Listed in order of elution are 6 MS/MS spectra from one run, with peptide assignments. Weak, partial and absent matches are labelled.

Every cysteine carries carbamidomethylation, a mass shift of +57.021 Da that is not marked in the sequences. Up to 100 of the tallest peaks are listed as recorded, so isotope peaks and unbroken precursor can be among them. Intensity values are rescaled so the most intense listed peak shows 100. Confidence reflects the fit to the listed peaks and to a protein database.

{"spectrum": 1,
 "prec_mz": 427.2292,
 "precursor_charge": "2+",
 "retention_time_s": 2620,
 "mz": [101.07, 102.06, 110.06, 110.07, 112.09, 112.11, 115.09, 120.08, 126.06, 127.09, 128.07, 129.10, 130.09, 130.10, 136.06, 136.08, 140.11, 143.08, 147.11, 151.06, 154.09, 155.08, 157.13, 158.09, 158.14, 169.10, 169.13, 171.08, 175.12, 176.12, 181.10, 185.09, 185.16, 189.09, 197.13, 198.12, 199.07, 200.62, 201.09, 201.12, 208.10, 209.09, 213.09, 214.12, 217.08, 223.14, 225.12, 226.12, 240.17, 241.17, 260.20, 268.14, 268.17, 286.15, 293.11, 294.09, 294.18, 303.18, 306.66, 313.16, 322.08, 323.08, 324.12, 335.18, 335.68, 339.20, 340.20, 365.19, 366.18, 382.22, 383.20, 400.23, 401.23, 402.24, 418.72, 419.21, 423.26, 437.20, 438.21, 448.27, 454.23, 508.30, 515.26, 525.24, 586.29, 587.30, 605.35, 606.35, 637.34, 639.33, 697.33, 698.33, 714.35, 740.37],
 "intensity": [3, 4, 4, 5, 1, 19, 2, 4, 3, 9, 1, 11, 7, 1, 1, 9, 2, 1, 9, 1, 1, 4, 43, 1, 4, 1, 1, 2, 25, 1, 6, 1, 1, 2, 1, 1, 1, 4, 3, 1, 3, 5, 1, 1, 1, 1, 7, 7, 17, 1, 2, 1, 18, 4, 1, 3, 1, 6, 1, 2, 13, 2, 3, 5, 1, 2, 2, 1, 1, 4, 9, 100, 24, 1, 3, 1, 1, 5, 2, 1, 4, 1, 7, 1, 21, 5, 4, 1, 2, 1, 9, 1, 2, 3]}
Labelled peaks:
- 175.12: y1
- 303.18: y2
- 400.23: y3
- 515.26: y4
- 586.29: y5
- 714.35: y6
- 140.11: b1
- 268.17: b2
- 339.20: b3
- 454.23: b4
- 158.09: y1-NH3
- 286.15: y2-NH3
- 382.22: y3-H2O
- 383.20: y3-NH3
- 697.33: y6-NH3
- 437.20: b4-NH3
- 112.11: a1
- 240.17: a2
- 418.72: parent-NH3++
- 185.09: int(DP-CO)
- 198.12: int(PQ-CO)
- 213.09: int(DP)
- 226.12: int(PQ)
- 101.07: imm. Q
- 112.09: imm. R-NH3
- 176.12: y1 M+1
- 241.17: a2 M+1
- 401.23: y3 M+1
- 402.24: y3 M+2
- 419.21: parent-NH3++ M+1
- 438.21: b4-NH3 M+1
- 587.30: y5 M+1
- 698.33: y6-NH3 M+1
Proposed peptide: (+26)-LQADPQR
P(correct): 0.90
Runners-up: -
Theoretical neutral mass: 852.4454 Da | Intensity explained: 59% | From protein: Alpha-galactosidase A (GLA, P06280) | Taxon: Homo sapiens

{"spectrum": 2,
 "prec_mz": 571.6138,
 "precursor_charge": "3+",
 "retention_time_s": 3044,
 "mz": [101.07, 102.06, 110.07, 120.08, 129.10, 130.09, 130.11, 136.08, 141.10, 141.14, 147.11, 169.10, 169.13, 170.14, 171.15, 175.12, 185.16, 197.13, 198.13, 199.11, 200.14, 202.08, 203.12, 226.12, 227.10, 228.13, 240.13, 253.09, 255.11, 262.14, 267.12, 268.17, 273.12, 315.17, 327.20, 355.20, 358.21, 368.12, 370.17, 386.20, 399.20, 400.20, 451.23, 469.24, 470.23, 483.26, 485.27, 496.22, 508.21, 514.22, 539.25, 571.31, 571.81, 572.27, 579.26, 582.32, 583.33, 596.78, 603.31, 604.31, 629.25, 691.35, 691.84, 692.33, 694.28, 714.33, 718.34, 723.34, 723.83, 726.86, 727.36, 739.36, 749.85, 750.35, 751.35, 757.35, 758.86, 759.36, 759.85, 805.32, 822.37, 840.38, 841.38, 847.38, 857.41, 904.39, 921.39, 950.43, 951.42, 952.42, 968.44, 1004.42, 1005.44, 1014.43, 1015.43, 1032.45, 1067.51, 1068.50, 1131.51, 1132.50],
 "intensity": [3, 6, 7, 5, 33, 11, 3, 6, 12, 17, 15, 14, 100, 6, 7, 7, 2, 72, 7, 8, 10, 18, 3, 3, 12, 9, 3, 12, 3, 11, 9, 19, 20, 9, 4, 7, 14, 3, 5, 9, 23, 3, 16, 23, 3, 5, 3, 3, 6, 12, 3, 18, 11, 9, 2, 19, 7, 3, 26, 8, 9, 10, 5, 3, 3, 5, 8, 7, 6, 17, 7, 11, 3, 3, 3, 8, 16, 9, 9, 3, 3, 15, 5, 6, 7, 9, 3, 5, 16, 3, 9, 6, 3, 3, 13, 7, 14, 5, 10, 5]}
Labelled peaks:
- 147.11: y1
- 399.20: y3
- 514.22: y4
- 629.25: y5
- 757.35: y6
- 904.39: y7
- 1032.45: y8
- 1131.51: y9
- 723.34: y12++
- 758.86: y13++
- 197.13: b2
- 268.17: b3
- 355.20: b4
- 469.24: b5
- 582.32: b6
- 129.10: y1-H2O
- 130.09: y1-NH3
- 496.22: y4-H2O
- 370.17: y6-H2O++
- 840.38: y7-CH4SO
- 968.44: y8-CH4SO
- 1014.43: y8-H2O
- 508.21: y8-NH3++
- 1067.51: y9-CH4SO
- 714.33: y12-H2O++
- 726.86: y13-CH4SO++
- 749.85: y13-H2O++
- 451.23: b5-H2O
- 169.13: a2
- 327.20: a4
- 200.14: int(NI-CO)
- 202.08: int(SN)
- 228.13: int(NI)
- 253.09: int(DH)
- 255.11: int(ASN-H2O)
- 273.12: int(ASN)
- 315.17: int(SNI)
- 368.12: int(DDH)
- 386.20: int(ASNI)
- 101.07: imm. Q
- 110.07: imm. H
- 130.11: y1-H2O M+1
- 170.14: a2 M+1
- 198.13: b2 M+1
- 400.20: y3 M+1
- 583.33: b6 M+1
- 727.36: y13-CH4SO++ M+1
- 750.35: y13-H2O++ M+1
- 759.36: y13++ M+1
- 841.38: y7-CH4SO M+1
Proposed peptide: (+26)-VAASNIVQM(ox)KDDHDK
P(correct): 0.90
Runners-up: -
Theoretical neutral mass: 1711.8199 Da | Intensity explained: 64% | From protein: Proteasome subunit beta type-2 (PSMB2, P49721) | Taxon: Homo sapiens

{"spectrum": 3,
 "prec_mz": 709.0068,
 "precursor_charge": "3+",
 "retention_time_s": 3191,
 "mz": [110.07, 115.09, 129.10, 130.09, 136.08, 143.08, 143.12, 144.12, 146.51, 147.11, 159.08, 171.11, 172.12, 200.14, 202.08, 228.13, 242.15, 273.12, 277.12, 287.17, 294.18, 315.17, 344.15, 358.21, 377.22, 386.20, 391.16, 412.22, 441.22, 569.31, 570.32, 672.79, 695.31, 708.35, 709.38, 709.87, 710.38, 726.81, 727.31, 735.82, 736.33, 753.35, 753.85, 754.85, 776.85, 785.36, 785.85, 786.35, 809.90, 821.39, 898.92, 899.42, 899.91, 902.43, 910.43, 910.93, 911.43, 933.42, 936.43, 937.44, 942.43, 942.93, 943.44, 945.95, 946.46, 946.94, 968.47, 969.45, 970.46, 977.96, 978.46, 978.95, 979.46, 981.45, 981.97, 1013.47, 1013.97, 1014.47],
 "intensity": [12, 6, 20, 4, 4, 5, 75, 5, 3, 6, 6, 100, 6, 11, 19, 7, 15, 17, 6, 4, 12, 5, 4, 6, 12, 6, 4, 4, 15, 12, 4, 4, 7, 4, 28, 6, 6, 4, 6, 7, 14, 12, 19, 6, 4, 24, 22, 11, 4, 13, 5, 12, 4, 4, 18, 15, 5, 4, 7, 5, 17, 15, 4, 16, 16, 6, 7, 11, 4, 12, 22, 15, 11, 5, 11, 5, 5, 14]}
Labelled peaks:
- 147.11: y1
- 294.18: y2
- 441.22: y3
- 569.31: y4
- 821.39: y6
- 936.43: y7
- 735.82: y11++
- 785.36: y12++
- 898.92: y14++
- 942.43: y15++
- 977.96: y16++
- 1013.47: y17++
- 171.11: b2
- 242.15: b3
- 129.10: y1-H2O
- 130.09: y1-NH3
- 377.22: y3-CH4SO
- 726.81: y11-H2O++
- 727.31: y11-NH3++
- 753.35: y12-CH4SO++
- 776.85: y12-NH3++
- 910.43: y15-CH4SO++
- 933.42: y15-H2O++
- 969.45: y16-NH3++
- 143.12: a2
- 115.09: int(AA-CO)
- 143.08: int(AA)
- 159.08: int(AS)
- 200.14: int(NI-CO)
- 202.08: int(SN)
- 228.13: int(NI)
- 273.12: int(ASN)
- 315.17: int(SNI)
- 344.15: int(AASN)
- 386.20: int(ASNI)
- 391.16: int(VQM(diox))
- 110.07: imm. H
- 144.12: a2 M+1
- 172.12: b2 M+1
- 570.32: y4 M+1
- 753.85: y12-CH4SO++ M+1
- 910.93: y15-CH4SO++ M+1
- 911.43: y15-CH4SO++ M+2
- 942.93: y15++ M+1
- 943.44: y15++ M+2
- 978.46: y16++ M+1
- 1013.97: y17++ M+1
Proposed peptide: VAASNIVQM(diox)KDDHDKM(ox)FK
P(correct): 0.85
Runners-up: another sequence or form - 0.15
Elemental formula: C89H145N25O31S2 | Theoretical neutral mass: 2123.9980 Da | Intensity explained: 70% | From protein: Proteasome subunit beta type-2 (PSMB2, P49721) | Taxon: Homo sapiens

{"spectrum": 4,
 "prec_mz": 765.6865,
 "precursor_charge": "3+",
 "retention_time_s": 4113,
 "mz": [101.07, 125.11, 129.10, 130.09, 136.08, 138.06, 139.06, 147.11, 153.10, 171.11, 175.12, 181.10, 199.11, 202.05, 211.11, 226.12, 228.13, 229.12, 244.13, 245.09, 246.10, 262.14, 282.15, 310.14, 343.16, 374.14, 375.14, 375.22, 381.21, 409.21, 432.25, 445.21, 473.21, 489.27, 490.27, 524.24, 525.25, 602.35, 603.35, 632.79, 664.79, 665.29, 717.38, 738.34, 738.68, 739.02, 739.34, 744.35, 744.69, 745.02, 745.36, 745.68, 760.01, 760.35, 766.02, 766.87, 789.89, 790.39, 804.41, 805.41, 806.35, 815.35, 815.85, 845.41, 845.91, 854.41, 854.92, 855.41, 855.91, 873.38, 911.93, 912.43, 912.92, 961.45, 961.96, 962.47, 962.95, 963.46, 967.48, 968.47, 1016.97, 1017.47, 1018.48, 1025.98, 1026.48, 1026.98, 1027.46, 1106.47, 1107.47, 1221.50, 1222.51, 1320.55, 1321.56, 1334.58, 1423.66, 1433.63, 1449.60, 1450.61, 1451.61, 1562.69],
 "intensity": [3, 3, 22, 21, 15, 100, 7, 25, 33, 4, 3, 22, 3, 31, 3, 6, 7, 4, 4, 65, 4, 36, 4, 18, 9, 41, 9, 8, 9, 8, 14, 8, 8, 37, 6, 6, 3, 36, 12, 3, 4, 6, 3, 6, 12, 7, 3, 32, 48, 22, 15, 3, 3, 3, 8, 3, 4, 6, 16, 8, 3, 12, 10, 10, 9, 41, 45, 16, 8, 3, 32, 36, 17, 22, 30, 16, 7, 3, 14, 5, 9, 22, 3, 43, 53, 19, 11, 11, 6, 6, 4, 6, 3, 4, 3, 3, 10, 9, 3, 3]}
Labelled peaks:
- 147.11: y1
- 262.14: y2
- 375.22: y3
- 432.25: y4
- 489.27: y5
- 602.35: y6
- 717.38: y7
- 804.41: y8
- 967.48: y9
- 789.89: y14++
- 854.41: y15++
- 911.93: y16++
- 961.45: y17++
- 1025.98: y18++
- 245.09: b2
- 374.14: b3
- 473.21: b4
- 873.38: b7
- 664.79: b11++
- 1017.47: b18++
- 129.10: y1-H2O
- 130.09: y1-NH3
- 244.13: y2-H2O
- 845.41: y15-H2O++
- 1016.97: y18-H2O++
- 181.10: b2-CH4SO
- 310.14: b3-CH4SO
- 409.21: b4-CH4SO
- 524.24: b5-CH4SO
- 445.21: a4
- 744.35: parent-CH4SO+++
- 760.01: parent-NH3+++
- 171.11: int(IG)
- 199.11: int(PT)
- 211.11: int(EV-H2O)
- 228.13: int(IGG)
- 229.12: int(EV)
- 343.16: int(DIGG)
- 101.07: imm. Q
- 136.08: imm. Y
- 246.10: b2 M+1
- 375.14: b3 M+1
- 490.27: y5 M+1
- 603.35: y6 M+1
- 665.29: b11++ M+1
- 744.69: parent-CH4SO+++ M+1
- 745.02: parent-CH4SO+++ M+2
- 745.36: parent-CH4SO+++ M+3
- 760.35: parent-NH3+++ M+1
- 790.39: y14++ M+1
- 805.41: y8 M+1
- 845.91: y15-H2O++ M+1
- 854.92: y15++ M+1
- 912.43: y16++ M+1
- 912.92: y16++ M+2
- 961.96: y17++ M+1
- 962.47: y17++ M+2
- 968.47: y9 M+1
- 1026.48: y18++ M+1
- 1026.98: y18++ M+2
Proposed peptide: (+26)-AM(ox)EVDERPTEQYSDIGGLDK
P(correct): 0.90
Runners-up: -
Theoretical neutral mass: 2294.0373 Da | Intensity explained: 73% | From protein: 26S proteasome regulatory subunit 6A (PSMC3, P17980) | Taxon: Homo sapiens

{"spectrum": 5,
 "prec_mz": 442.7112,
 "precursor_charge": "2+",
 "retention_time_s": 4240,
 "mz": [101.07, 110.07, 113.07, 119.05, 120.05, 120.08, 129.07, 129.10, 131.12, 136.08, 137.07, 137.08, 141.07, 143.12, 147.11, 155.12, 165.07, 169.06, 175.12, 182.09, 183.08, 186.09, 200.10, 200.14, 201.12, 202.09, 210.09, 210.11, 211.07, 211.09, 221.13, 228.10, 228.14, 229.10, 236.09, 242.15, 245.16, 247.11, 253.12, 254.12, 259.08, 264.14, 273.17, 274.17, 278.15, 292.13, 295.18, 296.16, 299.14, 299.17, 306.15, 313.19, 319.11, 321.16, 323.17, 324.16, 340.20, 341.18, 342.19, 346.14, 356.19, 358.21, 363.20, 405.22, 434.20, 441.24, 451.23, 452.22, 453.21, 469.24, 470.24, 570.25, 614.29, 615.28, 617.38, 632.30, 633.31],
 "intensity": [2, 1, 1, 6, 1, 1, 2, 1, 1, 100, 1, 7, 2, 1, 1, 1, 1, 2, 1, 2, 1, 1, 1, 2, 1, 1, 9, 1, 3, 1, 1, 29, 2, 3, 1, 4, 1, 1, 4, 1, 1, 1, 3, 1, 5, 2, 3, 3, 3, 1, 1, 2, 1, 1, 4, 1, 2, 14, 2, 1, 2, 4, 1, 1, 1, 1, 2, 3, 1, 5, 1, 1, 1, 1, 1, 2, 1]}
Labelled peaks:
- 253.12: y2
- 228.10: b2
- 341.18: b3
- 469.24: b4
- 632.30: b5
- 210.09: b2-H2O
- 211.07: b2-NH3
- 323.17: b3-H2O
- 324.16: b3-NH3
- 451.23: b4-H2O
- 452.22: b4-NH3
- 614.29: b5-H2O
- 615.28: b5-NH3
- 200.10: a2
- 313.19: a3
- 441.24: a4
- 434.20: parent-NH3++
- 200.14: int(NL-CO)
- 228.14: int(NL)
- 242.15: int(LQ)
- 264.14: int(QY-CO)
- 292.13: int(QY)
- 356.19: int(NLQ)
- 405.22: int(LQY)
- 101.07: imm. Q
- 136.08: imm. Y
- 137.08: imm. Y M+1
- 211.09: b2-H2O M+1
- 229.10: b2 M+1
- 254.12: y2 M+1
- 342.19: b3 M+1
- 453.21: b4-NH3 M+1
- 470.24: b4 M+1
- 633.31: b5 M+1
Proposed peptide: (ac)-ANLQYYA
P(correct): 0.75
Runners-up: another sequence or form - 0.25

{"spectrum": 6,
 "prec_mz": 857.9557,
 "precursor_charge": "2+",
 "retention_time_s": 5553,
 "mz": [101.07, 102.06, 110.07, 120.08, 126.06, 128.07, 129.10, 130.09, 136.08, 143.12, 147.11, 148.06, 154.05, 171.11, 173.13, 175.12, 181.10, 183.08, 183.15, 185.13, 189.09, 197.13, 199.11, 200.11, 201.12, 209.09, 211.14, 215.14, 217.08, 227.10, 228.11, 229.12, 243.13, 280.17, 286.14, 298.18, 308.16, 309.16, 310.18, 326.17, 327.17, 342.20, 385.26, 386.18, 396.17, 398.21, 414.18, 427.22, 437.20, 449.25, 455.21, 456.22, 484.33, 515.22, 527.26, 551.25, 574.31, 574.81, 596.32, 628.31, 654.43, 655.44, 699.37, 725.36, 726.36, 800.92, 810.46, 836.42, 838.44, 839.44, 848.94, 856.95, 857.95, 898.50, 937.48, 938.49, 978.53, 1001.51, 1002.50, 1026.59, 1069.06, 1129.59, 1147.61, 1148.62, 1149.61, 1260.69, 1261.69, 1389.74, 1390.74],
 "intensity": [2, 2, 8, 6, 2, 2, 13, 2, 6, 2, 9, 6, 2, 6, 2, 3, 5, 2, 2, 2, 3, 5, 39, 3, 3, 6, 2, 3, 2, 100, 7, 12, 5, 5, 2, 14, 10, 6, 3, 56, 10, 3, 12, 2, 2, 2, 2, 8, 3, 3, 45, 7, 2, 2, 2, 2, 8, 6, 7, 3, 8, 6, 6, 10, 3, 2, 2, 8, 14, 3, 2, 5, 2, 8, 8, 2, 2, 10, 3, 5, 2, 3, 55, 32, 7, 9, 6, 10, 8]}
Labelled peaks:
- 147.11: y1
- 310.18: y2
- 699.37: y5
- 836.42: y6
- 937.48: y7
- 1147.61: y9
- 574.31: y9++
- 1260.69: y10
- 1389.74: y11
- 227.10: b2
- 326.17: b3
- 455.21: b4
- 129.10: y1-H2O
- 130.09: y1-NH3
- 209.09: b2-H2O
- 308.16: b3-H2O
- 437.20: b4-H2O
- 128.07: a1
- 199.11: a2
- 298.18: a3
- 427.22: a4
- 857.95: parent++
- 143.12: int(AV-CO)
- 171.11: int(AV)
- 183.15: int(LP-CO)
- 197.13: int(LT-H2O)
- 201.12: int(VE-CO)
- 211.14: int(LP)
- 215.14: int(LT)
- 229.12: int(VE)
- 243.13: int(EL)
- 342.20: int(VEL)
- 396.17: int(HFE-H2O)
- 414.18: int(HFE)
- 449.25: int(PLTH)
- 515.22: int(THFE)
- 596.32: int(PLTHF)
- 725.36: int(PLTHFE)
- 102.06: imm. E
- 110.07: imm. H
- 120.08: imm. F
- 136.08: imm. Y
- 200.11: a2 M+1
- 228.11: b2 M+1
- 456.22: b4 M+1
- 574.81: y9++ M+1
- 726.36: int(PLTHFE) M+1
- 938.49: y7 M+1
- 1148.62: y9 M+1
- 1261.69: y10 M+1
- 1390.74: y11 M+1
Proposed peptide: (+26)-EAVELPLTHFELYK
P(correct): 0.85
Runners-up: another sequence or form - 0.15
Theoretical neutral mass: 1713.8978 Da | Intensity explained: 78% | From protein: 26S proteasome regulatory subunit 6B (PSMC4, P43686) | Taxon: Homo sapiens

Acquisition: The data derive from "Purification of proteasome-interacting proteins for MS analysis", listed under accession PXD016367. The specimen is from Homo sapiens. Formaldehyde cross-linking, lysis with bortezomib, anti-FLAG agarose pull-down, 3xFLAG peptide elution, decrosslinking in LDS buffer, short SDS-PAGE, in-gel trypsin digestion, LC-MS/MS on Q Exactive. Experimental condition: strain: HCT116; material: cells; genotype: PSMD6-EGFP-3xFLAG knock-in (homozygous); treatment: formaldehyde cross-linking 0.2%; extract: anti-FLAG pull-down, FLAG peptide elution. Enzymatic digestion was performed using trypsin. Note that the data were acquired on Q Exactive with HCD fragmentation.